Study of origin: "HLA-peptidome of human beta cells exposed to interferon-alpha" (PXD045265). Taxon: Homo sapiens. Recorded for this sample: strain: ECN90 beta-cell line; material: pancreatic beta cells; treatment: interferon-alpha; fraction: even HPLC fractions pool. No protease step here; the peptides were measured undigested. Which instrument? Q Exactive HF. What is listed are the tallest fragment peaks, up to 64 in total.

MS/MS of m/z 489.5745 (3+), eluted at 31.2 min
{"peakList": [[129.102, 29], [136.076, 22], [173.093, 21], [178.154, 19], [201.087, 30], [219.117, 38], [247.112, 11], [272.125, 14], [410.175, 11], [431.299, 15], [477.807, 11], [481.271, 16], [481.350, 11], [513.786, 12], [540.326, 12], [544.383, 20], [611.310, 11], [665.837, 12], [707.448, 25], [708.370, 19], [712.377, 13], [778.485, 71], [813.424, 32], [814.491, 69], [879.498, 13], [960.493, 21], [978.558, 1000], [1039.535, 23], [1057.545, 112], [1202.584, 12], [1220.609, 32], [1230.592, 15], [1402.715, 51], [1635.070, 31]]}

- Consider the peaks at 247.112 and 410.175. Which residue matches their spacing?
  Peak-to-peak difference 163.063; matches tyrosine (Y), residue mass 163.063.

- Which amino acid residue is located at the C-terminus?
  Residue: lysine (K).

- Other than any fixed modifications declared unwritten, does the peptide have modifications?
  Yes, the peptide is modified: oxidation on M1.

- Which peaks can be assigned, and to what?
  * 129.102 = y(1)-18
* 136.076 = imm. Y
* 219.117 = a(2)
* 247.112 = b(2)
* 410.175 = b(3)
* 540.326 = y(4)
* 712.377 = y(6)
* 813.424 = y(7)
* 960.493 = y(8)
* 1039.535 = y(9)-18
* 1057.545 = y(9)
* 1220.609 = y(10)

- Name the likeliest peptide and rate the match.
  M(ox)VYPFTGDHKQK
P(correct): 99%
Looks chimeric with: AEAYLGKKV [z=2] - b(2) 201.087, b(3) 272.125, y(4) 431.299, y(5) 544.383, y(6) 707.448, y(7) 778.485